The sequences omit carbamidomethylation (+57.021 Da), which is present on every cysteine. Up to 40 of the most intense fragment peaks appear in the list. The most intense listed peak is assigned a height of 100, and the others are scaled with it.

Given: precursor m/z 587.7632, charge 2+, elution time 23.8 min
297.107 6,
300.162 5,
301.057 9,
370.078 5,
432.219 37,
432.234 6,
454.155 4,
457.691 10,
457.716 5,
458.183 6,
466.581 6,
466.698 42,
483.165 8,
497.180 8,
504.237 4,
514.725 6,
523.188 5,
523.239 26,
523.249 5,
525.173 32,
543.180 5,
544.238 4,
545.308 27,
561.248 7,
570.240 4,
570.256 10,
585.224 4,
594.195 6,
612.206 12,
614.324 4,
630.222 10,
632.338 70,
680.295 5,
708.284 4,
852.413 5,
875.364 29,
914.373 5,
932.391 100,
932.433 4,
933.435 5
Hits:
- ELGY(+79.97)SLEQR (prob. 0.99)
Elemental formula: C47H76N13O20P; Precursor mass error: +4.4 ppm; Share of listed intensity explained: 77%; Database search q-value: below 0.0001; Precursor neutral mass: 1173.512 Da; Residues the ladder does not order: E7-R9
Matched peaks:
internal GY(+79.97): 301.057
y3+: 432.219
y7-H2O++: 457.691
y7-NH3++: 458.183
y7++: 466.698
y8-NH3++: 514.725
y8++: 523.239
b4-H2O+: 525.173
b4+: 543.180
y4+: 545.308
b5-H2O+: 612.206
y5-H2O+: 614.324
b5+: 630.222
y5+: 632.338
y6+: 875.364
y7-H2O+: 914.373
y7+: 932.391

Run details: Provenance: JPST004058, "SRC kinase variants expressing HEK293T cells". Taxon: Homo sapiens. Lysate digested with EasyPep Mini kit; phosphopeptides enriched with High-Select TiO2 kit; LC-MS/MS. Sample details: strain: HEK293T; material: cell lysate; extract: TiO2 phosphopeptide enrichment. The digest was prepared with trypsin.